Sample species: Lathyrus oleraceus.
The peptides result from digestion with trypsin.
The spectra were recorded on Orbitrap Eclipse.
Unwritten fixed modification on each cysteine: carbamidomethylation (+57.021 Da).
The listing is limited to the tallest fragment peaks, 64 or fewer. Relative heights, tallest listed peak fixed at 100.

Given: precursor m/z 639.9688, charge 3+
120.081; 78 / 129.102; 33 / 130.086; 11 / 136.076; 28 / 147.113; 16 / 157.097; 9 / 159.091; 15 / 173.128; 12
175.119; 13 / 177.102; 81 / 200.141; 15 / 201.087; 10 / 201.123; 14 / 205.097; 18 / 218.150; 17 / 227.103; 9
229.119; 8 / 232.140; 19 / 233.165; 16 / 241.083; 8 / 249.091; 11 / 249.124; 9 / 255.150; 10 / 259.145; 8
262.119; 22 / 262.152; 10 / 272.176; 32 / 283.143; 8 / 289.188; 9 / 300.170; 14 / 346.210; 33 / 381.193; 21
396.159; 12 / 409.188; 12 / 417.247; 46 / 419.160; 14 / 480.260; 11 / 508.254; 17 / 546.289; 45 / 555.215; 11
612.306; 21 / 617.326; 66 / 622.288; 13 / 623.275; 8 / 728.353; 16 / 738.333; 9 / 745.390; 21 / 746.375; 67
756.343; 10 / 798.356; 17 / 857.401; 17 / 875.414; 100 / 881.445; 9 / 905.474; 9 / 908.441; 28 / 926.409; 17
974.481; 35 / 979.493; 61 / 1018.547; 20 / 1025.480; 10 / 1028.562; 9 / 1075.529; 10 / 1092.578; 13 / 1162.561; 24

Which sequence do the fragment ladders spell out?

The precursor is at m/z 639.9688, its charge is 3+, and its neutral mass is 1916.885 Da.

y series from the C-terminal end, starting value H2O + H+ (19.018):
y1 147.113: +128.095 = K
y2 218.150: +71.037 = A
y3 289.188: +71.038 = A
y4 346.210: +57.022 = G
y5 417.247: +71.037 = A
y6 546.289: +129.042 = E
y7 617.326: +71.037 = A
y8 746.375: +129.049 = E
y9 875.414: +129.039 = E
y10 974.481: +99.067 = V
y11 1075.529: +101.048 = T
y12 1162.561: +87.032 = S
Going from the last y ion to the whole peptide (MH+): 755.33 = residues left unassigned

Stepping through the b ions from the N-terminus, beginning from a proton (1.007):
b2 205.097: +204.090 = tentatively F + G, order unknown
b3 262.119: +57.022 = G
b4 409.188: +147.069 = F
b5 508.254: +99.066 = V
b7 756.343: +248.089 = tentatively M(+15.99) + T, order unknown

That gives [gap 204.090]GFV[gap 248.089]STVEEAEAGAAK; these steps do not settle the rest.

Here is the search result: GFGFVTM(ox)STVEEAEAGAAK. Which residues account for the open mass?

GF accounts for the 204.090 gap (calc. 204.090).
TM(ox) accounts for the 248.089 gap (calc. 248.083).
Whole peptide: calculated 1916.883 Da, measured 1916.885.

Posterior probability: 0.99
Identified fragments:
y9 875.414
a2 177.102
imm(F) 120.081
y8 746.375
y7 617.326
b10-CH4SO 979.493
y5 417.247
y6 546.289
y10 974.481
y4 346.210
y1-H2O 129.102
y12 1162.561
b3 262.119
a4 381.193
b2 205.097
y2 218.150
y17++ 857.401
b9-H2O 926.409
b5 508.254
y1 147.113
y8-H2O 728.353
y2-H2O 200.141
y2-NH3 201.123
b4 409.188
a5 480.260
internal TM(ox) 249.091
y1-NH3 130.086
y11 1075.529
b7 756.343
b10-H2O 1025.480
internal EA 201.087
y3 289.188
b7-H2O 738.333
internal VE 229.119